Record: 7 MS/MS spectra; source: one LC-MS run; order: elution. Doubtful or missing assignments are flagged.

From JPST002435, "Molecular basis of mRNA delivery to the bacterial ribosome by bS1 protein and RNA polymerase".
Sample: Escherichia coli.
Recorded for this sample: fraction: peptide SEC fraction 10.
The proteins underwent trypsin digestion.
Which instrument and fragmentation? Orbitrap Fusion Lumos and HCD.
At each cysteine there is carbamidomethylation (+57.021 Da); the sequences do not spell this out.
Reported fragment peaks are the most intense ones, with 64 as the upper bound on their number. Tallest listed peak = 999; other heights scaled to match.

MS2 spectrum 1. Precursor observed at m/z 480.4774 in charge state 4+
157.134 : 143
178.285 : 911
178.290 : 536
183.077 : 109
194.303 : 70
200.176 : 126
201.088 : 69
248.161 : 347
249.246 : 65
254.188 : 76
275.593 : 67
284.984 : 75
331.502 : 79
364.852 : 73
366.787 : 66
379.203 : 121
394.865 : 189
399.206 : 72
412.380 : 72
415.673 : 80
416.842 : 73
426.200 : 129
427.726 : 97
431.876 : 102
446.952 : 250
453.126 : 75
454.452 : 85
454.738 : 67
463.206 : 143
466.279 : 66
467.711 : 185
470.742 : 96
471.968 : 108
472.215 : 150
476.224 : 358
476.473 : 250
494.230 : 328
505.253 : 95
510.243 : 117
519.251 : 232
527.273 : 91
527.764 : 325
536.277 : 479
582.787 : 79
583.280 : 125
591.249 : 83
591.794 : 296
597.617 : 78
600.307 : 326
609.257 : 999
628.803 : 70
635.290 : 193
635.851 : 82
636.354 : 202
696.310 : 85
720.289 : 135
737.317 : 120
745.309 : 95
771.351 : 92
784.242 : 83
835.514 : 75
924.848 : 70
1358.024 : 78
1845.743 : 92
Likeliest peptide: EAAEKD(-h2o)KVSNQQDDMTK
Conf.: 30%
Other candidates: EAAEKDKVS(-h2o)NQQDDMTK (30%); EAAE(-h2o)KDKVSNQQDDMTK (25%)
The site of the modification is ambiguous.
Protein: Translation initiation factor IF-2 (infB, P0A706) | Protein's organism: Escherichia coli
Peak annotations, assuming the first: {"y(2)": 248.161, "y(3)": 379.203, "y(4)": 494.230, "y(5)": 609.257, "y(6)": 737.317, "y(11) 3+": 431.876, "b(2)": 201.088, "b(9) 2+": 470.742, "b(10) 2+": 527.764, "b(11) 2+": 591.794, "b(11) 3+": 394.865, "y(5)-H2O": 591.249, "y(6)-NH3": 720.289, "b(2)-H2O": 183.077, "b(10)-NH3 2+": 519.251, "b(11)-H2O 2+": 582.787, "b(11)-NH3 2+": 583.280, "precursor-NH3 4+": 476.224, "int AEKD(-h2o)": 426.200, "precursor-NH3 4+ iso1": 476.473}

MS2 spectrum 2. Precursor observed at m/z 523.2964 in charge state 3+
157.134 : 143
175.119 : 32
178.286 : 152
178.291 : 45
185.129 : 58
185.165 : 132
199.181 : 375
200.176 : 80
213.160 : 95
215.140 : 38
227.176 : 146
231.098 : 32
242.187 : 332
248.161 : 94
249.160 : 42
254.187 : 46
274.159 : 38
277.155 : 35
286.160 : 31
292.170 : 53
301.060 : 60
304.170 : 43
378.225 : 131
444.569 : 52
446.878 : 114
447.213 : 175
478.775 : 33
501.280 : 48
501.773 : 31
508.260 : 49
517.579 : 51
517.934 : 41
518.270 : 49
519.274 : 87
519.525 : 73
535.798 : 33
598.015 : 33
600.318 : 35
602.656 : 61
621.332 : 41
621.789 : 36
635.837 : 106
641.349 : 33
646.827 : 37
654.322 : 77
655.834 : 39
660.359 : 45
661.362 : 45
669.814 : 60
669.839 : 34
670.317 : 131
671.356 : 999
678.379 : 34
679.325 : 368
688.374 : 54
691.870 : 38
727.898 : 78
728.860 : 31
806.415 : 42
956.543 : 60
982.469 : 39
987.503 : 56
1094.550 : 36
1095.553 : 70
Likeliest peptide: no peptide assigned

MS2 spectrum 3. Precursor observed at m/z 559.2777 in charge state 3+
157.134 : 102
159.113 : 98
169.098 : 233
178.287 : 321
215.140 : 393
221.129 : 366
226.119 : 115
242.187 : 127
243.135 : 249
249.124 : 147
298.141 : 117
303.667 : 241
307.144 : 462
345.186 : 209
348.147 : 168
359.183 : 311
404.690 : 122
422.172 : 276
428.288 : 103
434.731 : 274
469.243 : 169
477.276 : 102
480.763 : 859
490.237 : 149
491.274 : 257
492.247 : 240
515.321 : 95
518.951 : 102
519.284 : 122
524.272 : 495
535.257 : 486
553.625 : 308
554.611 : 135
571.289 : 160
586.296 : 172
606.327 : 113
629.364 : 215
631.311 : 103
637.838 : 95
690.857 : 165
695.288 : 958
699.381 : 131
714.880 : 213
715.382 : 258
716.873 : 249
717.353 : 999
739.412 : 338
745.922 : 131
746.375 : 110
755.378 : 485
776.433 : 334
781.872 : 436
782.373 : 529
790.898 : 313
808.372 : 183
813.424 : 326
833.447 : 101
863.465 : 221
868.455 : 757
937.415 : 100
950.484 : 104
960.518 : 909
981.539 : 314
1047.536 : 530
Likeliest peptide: unassigned

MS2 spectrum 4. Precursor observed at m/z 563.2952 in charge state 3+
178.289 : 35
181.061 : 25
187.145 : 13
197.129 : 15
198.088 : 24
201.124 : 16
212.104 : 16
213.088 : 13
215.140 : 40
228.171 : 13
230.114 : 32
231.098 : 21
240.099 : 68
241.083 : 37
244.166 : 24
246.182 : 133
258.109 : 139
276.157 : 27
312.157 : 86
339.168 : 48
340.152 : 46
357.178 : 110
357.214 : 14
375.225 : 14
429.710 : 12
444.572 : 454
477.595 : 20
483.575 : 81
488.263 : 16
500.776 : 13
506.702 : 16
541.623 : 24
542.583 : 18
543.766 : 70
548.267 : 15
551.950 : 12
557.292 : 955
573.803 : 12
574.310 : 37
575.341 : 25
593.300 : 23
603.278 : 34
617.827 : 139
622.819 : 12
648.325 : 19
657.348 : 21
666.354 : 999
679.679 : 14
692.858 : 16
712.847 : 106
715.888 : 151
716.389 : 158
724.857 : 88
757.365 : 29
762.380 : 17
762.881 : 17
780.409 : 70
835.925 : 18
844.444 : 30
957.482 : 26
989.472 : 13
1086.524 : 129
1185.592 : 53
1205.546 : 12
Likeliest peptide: unassigned

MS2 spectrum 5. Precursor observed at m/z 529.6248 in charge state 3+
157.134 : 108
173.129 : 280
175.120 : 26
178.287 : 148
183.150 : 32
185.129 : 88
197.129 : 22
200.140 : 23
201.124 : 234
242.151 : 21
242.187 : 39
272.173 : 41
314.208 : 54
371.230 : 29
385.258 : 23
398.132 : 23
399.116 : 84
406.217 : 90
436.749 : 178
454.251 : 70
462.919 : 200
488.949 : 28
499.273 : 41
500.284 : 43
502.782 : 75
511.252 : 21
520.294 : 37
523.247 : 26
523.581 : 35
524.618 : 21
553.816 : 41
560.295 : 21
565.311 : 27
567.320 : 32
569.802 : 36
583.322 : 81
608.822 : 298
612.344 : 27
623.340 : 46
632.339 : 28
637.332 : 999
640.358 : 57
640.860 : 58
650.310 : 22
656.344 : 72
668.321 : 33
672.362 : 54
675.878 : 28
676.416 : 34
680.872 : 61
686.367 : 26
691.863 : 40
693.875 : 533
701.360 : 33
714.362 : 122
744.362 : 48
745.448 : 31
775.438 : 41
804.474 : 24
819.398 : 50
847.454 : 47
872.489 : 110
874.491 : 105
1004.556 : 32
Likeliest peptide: SLIGPDGE(me)QYKLPR
Conf.: 85%
Modified residues: methylation on E8 | Backbone bonds with an ion: 10 of 13 | Protein: Aerobic respiration control protein ArcA (arcA, P0A9Q3) | Protein's organism: Escherichia coli
Peak annotations: {"y(1)": 175.120, "y(2)": 272.173, "y(3)": 385.258, "y(5)": 676.416, "y(6)": 804.474, "y(8)": 1004.556, "y(8) 2+": 502.782, "y(9) 2+": 560.295, "y(10) 2+": 608.822, "y(11) 2+": 637.332, "y(12) 2+": 693.875, "y(12) 3+": 462.919, "b(2)": 201.124, "b(3)": 314.208, "b(4)": 371.230, "a(2)": 173.129, "int KL": 242.187}

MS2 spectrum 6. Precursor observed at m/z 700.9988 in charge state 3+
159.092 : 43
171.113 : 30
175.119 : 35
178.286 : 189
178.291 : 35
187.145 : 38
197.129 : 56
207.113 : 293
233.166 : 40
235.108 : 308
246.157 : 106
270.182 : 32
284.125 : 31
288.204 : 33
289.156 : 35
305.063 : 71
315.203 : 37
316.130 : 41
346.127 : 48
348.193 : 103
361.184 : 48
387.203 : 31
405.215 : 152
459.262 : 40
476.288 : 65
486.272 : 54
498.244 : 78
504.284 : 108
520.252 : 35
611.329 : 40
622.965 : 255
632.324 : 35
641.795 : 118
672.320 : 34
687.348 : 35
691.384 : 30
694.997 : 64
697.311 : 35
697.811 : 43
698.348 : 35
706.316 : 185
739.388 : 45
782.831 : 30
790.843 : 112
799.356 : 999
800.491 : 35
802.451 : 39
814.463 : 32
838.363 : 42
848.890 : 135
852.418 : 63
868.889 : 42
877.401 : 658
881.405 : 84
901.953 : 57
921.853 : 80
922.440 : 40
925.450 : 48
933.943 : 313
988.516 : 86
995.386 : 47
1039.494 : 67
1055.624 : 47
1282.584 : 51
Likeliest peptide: SFLGVWENENGEQIHD(me)GR
Conf.: 65%
Other candidates: SFLGVWENENGEQIHDGR(me) (20%)
The site of the modification is ambiguous.
Protein: Anaerobic ribonucleoside-triphosphate reductase (nrdD, P28903) | Protein's organism: Escherichia coli
Peak annotations, assuming the first: {"y(1)": 175.119, "y(3)": 361.184, "y(4)": 498.244, "y(5)": 611.329, "y(6)": 739.388, "y(8)": 925.450, "y(9)": 1039.494, "y(9) 2+": 520.252, "y(11)": 1282.584, "y(11) 2+": 641.795, "y(12) 2+": 706.316, "y(13) 2+": 799.356, "y(14) 2+": 848.890, "y(15) 2+": 877.401, "y(16) 2+": 933.943, "y(16) 3+": 622.965, "b(2)": 235.108, "b(3)": 348.193, "b(4)": 405.215, "b(5)": 504.284, "y(12)-H2O 2+": 697.311, "y(13)-NH3 2+": 790.843, "y(15)-NH3 2+": 868.889, "b(4)-H2O": 387.203, "b(5)-H2O": 486.272, "a(2)": 207.113, "a(5)": 476.288, "precursor-H2O 3+": 694.997, "int LG": 171.113, "int LGV": 270.182, "int WE": 316.130, "immonium W": 159.092, "y(12)-H2O 2+ iso1": 697.811}

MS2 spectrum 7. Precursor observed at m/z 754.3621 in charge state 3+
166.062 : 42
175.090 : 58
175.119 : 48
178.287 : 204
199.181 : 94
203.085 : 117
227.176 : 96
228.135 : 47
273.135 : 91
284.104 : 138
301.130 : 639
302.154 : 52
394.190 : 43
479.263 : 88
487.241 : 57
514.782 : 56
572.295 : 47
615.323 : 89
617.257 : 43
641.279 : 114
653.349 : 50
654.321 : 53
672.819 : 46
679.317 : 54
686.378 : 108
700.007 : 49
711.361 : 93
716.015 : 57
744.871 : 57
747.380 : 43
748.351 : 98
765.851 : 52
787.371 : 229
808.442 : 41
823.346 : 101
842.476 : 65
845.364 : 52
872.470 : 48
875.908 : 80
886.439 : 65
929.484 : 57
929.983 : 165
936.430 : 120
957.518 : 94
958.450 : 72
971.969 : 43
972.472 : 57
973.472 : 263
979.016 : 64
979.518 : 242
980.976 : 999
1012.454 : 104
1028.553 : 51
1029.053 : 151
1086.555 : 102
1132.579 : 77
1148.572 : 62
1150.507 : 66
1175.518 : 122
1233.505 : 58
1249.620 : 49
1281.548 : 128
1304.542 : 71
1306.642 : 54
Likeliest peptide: YHPLWDE(me)GYLSVGDTHTTR
Conf.: 55%
Other candidates: YHPLWD(me)EGYLSVGDTHTTR (25%)
The site of the modification is ambiguous.
Peak annotations, assuming the first: {"y(1)": 175.119, "y(5)": 615.323, "y(7)": 787.371, "y(7) 2+": 394.190, "y(8)": 886.439, "y(9)": 973.472, "y(9) 2+": 487.241, "y(10)": 1086.555, "y(11)": 1249.620, "y(12)": 1306.642, "y(15) 2+": 875.908, "y(17) 2+": 980.976, "y(17) 3+": 654.321, "y(18) 3+": 700.007, "b(2)": 301.130, "b(8)": 1012.454, "b(9)": 1175.518, "y(17)-H2O 2+": 971.969, "b(11)-H2O 2+": 679.317, "a(2)": 273.135, "precursor-H2O 3+": 748.351, "y(17)-H2O 2+ iso1": 972.472}